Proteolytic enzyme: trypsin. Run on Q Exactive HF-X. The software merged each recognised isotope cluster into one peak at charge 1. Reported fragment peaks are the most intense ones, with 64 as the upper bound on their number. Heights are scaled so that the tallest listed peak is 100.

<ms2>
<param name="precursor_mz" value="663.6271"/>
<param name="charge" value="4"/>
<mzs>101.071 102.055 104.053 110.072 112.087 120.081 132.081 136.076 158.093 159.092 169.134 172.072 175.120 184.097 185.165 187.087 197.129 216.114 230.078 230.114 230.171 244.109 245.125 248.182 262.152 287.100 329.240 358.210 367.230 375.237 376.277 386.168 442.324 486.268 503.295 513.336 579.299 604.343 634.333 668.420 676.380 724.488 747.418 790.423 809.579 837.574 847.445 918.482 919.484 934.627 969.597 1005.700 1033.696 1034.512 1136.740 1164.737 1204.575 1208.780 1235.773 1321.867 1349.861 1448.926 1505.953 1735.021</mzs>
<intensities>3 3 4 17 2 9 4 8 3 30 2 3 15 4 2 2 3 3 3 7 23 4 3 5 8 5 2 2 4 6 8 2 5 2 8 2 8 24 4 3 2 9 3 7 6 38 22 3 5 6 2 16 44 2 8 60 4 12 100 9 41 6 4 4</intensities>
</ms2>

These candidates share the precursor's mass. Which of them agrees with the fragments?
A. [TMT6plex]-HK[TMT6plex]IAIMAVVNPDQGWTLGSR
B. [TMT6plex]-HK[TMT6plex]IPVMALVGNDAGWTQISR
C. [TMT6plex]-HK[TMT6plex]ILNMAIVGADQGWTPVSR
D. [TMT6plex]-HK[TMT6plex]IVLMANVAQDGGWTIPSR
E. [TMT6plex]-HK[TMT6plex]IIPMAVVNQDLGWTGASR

Answer: B
Ion matches (b and y): 5 for A, 16 for B, 5 for C, 5 for D and 7 for E.

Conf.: almost certain, 99%
Peak labels:
immonium Q: 101.071
immonium M: 104.053
immonium H: 110.072
immonium R-17: 112.087
y1-17: 158.093
immonium W: 159.092
int PV-28: 169.134
int GN: 172.072
y1: 175.120
int PV: 197.129
int GW-28: 216.114
int ND: 230.078
int TQ: 230.114
cleaved tag: 230.171
int GW: 244.109
y2-17: 245.125
y2: 262.152
int GND: 287.100
y3-17: 358.210
b1: 367.230
y3: 375.237
int VGND: 386.168
y4-17: 486.268
y4: 503.295
y5: 604.343
b2: 724.488
y6: 790.423
a3: 809.579
b3: 837.574
y7: 847.445
y8: 918.482
b4: 934.627
a5: 1005.700
b5: 1033.696
a6: 1136.740
b6: 1164.737
y11: 1204.575
b7: 1235.773